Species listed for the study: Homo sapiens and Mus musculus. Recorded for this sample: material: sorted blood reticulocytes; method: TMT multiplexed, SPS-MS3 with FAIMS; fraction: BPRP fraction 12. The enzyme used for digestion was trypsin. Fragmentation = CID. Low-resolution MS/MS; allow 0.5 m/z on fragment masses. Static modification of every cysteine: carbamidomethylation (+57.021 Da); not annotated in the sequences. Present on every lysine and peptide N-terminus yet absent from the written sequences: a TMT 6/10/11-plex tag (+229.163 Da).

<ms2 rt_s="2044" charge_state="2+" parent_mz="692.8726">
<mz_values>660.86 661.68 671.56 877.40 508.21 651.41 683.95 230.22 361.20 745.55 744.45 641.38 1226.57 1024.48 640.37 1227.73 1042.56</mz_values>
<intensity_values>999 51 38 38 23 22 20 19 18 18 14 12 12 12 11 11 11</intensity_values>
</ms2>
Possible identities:
#1 MM[Oxidation]PEFQK - 0.85
Modifications: oxidation on M2
Molecular formula: C56[13C]8H103N11[15N]2O16S2
Calculated monoisotopic mass: 1383.7296 Da
Precursor error: +0.7 ppm
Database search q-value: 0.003
Neutral mass: 1383.731 Da
Residues whose order the peaks leave open: P3-E4, F5-K7
Labelled peaks:
361.20 b1
508.21 b2
651.41 y3
877.40 y5